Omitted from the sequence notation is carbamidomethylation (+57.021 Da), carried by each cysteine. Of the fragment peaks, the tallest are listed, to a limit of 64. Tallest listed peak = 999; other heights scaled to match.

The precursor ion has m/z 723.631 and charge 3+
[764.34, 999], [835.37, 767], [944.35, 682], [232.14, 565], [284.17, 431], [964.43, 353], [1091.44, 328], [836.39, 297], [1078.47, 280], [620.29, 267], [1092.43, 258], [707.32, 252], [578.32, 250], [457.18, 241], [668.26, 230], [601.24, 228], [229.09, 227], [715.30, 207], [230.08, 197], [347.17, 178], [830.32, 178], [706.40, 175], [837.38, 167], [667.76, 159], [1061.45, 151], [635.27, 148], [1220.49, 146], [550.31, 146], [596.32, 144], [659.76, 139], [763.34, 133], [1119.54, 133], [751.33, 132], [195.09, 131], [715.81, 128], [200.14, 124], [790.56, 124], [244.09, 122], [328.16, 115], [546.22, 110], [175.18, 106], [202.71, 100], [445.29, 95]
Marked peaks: 232.14 -> y2 +GR; 347.17 -> y3 +D; 620.29 -> y5 +CI; 707.32 -> y6 +S; 764.34 -> y7 +G; 835.37 -> y8 +A; 964.43 -> y9 +E; 1078.47 -> y10 +N; 195.09 -> b2 +HG; 457.18 -> b4 +FD; 229.09 -> b4^2+; 601.24 -> b6 +GS; 830.32 -> b9 +GGD; 944.35 -> b10 +N; 667.76 -> b13^2+ +FNE; 1061.45 -> y10-NH3; 230.08 -> internal-DN; 244.09 -> internal-NE
Matches: {"HGFDGSGGDNFNEAGSCIDGR": "99%"}
Mods: only the fixed ones; Explained intensity: 58%; Cleavages seen: 13 of 20; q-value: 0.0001; Neutral mass: 2167.871 Da; Residues whose order the peaks leave open: H1-G2, F3-D4, G5-S6, G7-D9, C17-I18, G20-R21

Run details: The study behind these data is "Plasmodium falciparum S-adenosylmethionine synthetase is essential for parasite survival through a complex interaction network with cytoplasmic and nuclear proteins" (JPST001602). Enzymatic digestion was performed using trypsin. Peptide fragmentation: HCD.